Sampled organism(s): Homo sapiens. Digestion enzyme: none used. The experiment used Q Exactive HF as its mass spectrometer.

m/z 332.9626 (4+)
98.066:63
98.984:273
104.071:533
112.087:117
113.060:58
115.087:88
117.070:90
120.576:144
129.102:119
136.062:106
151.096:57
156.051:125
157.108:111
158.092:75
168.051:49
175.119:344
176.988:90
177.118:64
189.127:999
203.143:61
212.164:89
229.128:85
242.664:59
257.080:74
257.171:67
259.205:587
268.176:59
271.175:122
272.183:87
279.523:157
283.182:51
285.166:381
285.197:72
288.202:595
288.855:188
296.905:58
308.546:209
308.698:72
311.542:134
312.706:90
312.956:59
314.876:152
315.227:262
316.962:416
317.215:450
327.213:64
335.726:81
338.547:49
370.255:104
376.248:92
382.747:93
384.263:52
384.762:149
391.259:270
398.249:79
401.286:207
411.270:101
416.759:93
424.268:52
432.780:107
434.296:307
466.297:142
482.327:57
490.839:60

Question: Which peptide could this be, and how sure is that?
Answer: RQLVRKM(ox)ILR, probability 99%

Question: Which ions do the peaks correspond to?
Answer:
m/z 175.119: y1
m/z 288.202: y2
m/z 401.286: y3
m/z 416.759: y6^2
m/z 466.297: y7^2
m/z 285.166: b2
m/z 398.249: b3
m/z 327.213: b5^2
m/z 391.259: b6^2
m/z 157.108: y1-18
m/z 158.092: y1-17
m/z 271.175: y2-17
m/z 384.263: y3-17
m/z 384.762: y6-64^2
m/z 434.296: y7-64^2
m/z 382.747: b6-17^2
m/z 257.171: a2
m/z 370.255: a3
m/z 316.962: parent-64^4
m/z 112.087: Imm-R-17
m/z 317.215: parent-64^4 13C